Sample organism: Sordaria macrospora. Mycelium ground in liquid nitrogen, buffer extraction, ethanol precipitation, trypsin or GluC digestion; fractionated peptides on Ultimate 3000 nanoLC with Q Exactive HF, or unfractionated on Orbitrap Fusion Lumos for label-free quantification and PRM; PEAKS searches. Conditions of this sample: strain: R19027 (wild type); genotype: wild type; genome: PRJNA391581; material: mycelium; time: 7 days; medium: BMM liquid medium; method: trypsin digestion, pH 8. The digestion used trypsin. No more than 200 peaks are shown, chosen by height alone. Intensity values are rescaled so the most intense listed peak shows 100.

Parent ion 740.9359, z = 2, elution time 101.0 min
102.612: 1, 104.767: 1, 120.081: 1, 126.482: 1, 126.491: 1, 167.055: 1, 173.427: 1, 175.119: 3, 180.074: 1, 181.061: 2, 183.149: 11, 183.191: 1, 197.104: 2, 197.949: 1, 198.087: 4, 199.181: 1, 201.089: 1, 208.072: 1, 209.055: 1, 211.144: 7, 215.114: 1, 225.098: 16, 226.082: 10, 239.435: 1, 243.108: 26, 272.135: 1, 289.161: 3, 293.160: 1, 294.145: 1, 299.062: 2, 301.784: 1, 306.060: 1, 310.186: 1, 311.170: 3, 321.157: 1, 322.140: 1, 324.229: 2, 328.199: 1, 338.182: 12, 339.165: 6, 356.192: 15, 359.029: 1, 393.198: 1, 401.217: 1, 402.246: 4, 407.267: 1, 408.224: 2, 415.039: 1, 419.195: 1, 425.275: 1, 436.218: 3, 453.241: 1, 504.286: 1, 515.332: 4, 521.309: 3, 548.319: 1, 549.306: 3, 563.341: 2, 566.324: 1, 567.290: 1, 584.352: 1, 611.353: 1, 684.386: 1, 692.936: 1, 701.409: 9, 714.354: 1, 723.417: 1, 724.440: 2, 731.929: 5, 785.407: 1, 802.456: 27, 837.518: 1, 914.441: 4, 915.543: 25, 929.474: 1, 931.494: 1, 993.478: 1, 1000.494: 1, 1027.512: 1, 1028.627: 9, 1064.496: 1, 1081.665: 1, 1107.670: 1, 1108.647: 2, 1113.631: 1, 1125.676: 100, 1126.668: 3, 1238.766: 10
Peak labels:
175.119,y1+
183.149,int(LP-CO)
211.144,int(LP)
215.114,a2+
225.098,b2-H2O+
226.082,b2-NH3+
243.108,b2+
272.135,y2-NH3+
289.161,y2+
324.229,int(LPI)
328.199,a3+
338.182,b3-H2O+
339.165,b3-NH3+
356.192,b3+
401.217,int(ITW)
402.246,y3+
425.275,int(PIIT)
436.218,b4-NH3+
453.241,b4+
515.332,y4+
548.319,b5-H2O+
549.306,b5-NH3+
563.341,y9++
566.324,b5+
611.353,int(PIITW)
684.386,y5-NH3+
701.409,y5+
724.440,int(PIITWL)
731.929,p-H2O++
802.456,y6+
915.543,y7+
1028.627,y8+
1107.670,y9-H2O+
1108.647,y9-NH3+
1125.676,y9+
1238.766,y10+
Assignment: QNLPIITWLLNR
Confidence: very high
Modified residues: none
Elemental formula: C69H113N19O17
Theoretical neutral mass: 1479.8562 Da
Source protein: Dolichol-phosphate mannosyltransferase subunit 1 (SMACR_08577, A0A8S8ZQR8)
Taxon: Sordaria macrospora